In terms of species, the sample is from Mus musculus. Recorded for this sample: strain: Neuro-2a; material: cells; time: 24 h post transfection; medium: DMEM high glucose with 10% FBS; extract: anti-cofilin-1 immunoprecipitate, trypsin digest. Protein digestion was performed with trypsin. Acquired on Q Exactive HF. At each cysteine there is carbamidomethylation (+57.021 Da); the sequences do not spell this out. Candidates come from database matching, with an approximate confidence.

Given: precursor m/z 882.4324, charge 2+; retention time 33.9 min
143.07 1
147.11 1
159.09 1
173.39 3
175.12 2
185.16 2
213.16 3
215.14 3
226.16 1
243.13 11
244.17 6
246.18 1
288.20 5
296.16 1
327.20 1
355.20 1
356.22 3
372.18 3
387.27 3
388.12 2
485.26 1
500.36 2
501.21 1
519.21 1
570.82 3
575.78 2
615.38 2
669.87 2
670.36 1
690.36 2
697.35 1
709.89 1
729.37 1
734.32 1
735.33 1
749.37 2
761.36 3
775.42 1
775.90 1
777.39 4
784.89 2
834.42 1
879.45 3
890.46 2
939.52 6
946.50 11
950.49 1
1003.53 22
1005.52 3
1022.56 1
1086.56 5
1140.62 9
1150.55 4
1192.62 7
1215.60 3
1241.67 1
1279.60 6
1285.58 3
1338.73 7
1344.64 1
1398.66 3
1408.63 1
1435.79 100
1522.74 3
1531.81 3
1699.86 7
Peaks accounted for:
| m/z | ion |
|---|---|
| 175.12 | y1 +R |
| 946.50 | y8 |
| 1003.53 | y9 +G |
| 1150.55 | y10 +M[+15.9949] |
| 575.78 | y10^2 |
| 1279.60 | y11 +E |
| 1408.63 | y12 +E |
| 761.36 | y13^2 +L |
| 243.13 | b2 +IE |
| 356.22 | b3 +L |
| 485.26 | b4 +E |
| 939.52 | y9-CH4SO |
| 1086.56 | y10-CH4SO |
| 1215.60 | y11-CH4SO |
| 1344.64 | y12-CH4SO |
| 729.37 | y13-CH4SO^2 |
| 215.14 | a2 |
| 355.20 | int. GPSL |
| 372.18 | int. ELE |
| 519.21 | int. LEEM[+15.9949] |
Interpretation: IELEEM[+15.9949]GPSLDLVM[+15.9949]R
How sure: 0.99
Calculated monoisotopic mass: 1762.8481 Da
Bond coverage: 7 of 14
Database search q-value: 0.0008